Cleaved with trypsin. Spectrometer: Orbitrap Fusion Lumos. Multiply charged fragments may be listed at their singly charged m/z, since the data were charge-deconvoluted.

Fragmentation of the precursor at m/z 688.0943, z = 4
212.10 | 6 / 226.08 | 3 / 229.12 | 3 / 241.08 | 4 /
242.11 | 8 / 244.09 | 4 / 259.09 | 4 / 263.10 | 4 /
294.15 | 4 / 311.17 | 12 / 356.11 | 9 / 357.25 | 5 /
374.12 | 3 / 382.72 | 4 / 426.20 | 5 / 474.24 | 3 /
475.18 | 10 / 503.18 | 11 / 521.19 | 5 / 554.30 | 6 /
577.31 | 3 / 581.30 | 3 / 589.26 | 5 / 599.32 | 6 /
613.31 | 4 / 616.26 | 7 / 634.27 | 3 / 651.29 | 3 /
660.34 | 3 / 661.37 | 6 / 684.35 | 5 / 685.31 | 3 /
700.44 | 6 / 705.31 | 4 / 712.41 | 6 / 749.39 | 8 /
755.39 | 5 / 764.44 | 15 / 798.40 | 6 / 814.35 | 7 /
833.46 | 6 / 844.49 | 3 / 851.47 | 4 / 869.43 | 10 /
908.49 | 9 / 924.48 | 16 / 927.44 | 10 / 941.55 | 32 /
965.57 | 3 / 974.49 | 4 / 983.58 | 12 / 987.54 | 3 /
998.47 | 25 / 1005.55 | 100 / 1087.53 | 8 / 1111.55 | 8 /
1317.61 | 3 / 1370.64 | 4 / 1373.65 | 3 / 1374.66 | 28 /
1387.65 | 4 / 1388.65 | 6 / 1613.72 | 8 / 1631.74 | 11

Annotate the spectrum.
226.08 = int(NE-H2O), 241.08 = b2-H2O, 242.11 = int(PGS), 244.09 = int(NE), 259.09 = b2, 263.10 = int(DF), 294.15 = y2, 356.11 = b3-H2O, 374.12 = b3, 382.72 = y6(2+), 503.18 = b4-H2O, 521.19 = b4, 554.30 = y4, 599.32 = int(PGSPIF), 616.26 = b5-H2O, 634.27 = b5, 700.44 = y6-CH4SO, 705.31 = b6, 764.44 = y6, 833.46 = y7-H2O, 844.49 = y8-CH4SO, 851.47 = y7, 908.49 = y8, 941.55 = y9-CH4SO, 987.54 = y9-H2O, 1005.55 = y9, 1317.61 = b11, 1370.64 = b12-H2O, 1388.65 = b12, 1613.72 = b14-H2O, 1631.74 = b14

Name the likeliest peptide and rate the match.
{"EEDFIALYHQAANEIPGSPIFIM(ox)K": "99%"}

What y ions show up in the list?
y2, y4, y6, y7, y8 and y9.

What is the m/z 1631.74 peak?
The peak at m/z 1631.74 is the ion b14, which here means the first 14 residues (EEDFIALYHQAANE), charge 1+.

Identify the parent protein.
Acetyl-CoA carboxylase (ACC1, Q00955), residues 268 to 291.